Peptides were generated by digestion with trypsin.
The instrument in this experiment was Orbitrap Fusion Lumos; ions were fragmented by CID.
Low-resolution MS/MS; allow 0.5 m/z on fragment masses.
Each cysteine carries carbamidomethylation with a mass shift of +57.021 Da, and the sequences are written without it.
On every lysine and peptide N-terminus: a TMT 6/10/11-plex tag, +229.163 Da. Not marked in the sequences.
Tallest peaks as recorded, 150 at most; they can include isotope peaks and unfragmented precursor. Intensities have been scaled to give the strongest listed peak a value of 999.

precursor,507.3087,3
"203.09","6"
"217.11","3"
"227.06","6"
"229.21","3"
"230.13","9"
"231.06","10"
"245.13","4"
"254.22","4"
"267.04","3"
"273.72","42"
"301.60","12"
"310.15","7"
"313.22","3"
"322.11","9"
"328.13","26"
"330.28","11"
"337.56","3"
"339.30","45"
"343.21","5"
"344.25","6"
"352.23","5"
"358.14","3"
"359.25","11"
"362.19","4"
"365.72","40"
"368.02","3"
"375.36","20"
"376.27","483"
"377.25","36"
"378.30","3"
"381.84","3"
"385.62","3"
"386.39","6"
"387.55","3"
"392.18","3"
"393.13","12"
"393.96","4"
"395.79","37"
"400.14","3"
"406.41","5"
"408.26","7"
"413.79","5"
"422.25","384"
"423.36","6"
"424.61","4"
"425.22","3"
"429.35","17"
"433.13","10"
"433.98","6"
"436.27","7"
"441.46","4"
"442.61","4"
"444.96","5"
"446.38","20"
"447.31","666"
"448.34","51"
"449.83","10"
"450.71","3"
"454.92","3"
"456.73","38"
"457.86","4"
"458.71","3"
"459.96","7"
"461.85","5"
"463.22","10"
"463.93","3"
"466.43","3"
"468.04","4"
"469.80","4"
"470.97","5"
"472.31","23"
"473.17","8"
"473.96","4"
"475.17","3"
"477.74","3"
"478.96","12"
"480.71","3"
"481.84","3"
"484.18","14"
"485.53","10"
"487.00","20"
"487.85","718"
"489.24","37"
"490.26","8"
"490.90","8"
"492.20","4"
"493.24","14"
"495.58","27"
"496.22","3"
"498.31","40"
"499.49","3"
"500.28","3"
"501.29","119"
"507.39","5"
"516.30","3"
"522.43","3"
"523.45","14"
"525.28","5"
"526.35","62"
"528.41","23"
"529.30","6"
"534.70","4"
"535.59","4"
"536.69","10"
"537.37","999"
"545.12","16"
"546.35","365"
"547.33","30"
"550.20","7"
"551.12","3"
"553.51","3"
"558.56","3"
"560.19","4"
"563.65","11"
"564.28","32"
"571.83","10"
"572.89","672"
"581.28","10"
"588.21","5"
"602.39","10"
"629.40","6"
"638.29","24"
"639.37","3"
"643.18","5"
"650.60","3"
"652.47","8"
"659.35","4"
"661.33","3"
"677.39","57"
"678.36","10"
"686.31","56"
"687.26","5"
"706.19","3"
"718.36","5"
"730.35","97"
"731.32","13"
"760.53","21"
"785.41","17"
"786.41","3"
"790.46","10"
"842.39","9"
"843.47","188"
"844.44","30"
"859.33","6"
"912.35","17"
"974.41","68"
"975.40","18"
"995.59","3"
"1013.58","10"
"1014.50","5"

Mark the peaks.
376.27: y1 +K | 447.31: y2 +A | 546.35: y3 +V | 273.72: y3^2 | 677.39: y4 +M | 339.30: y4^2 | 395.79: y5^2 +L | 489.24: b2 +QM | 730.35: b4 +LQ | 365.72: b4^2 | 843.47: b5 +L | 422.25: b5^2 | 974.41: b6 +M | 487.85: b6^2 | 537.37: b7^2 +V | 572.89: b8^2 +A | 472.31: b2-NH3 | 501.29: p-H2O^3 | 377.25: y1 13C | 448.34: y2 13C | 473.17: b2-NH3 13C | 490.26: b2 13C | 547.33: y3 13C | 678.36: y4 13C | 731.32: b4 13C | 844.44: b5 13C | 975.40: b6 13C

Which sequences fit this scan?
{"QMLQLMVAK": "99%"}

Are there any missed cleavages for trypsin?
Zero missed sites.

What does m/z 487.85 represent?
Peak at m/z 487.85, assigned b6^2: the first 6 residues (QMLQLM), charge 2+.

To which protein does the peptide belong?
Suppressor of IKBKE 1 (SIKE1, Q9BRV8), residues 111 to 119.

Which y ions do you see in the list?
y1, y2, y3, y4 and y5.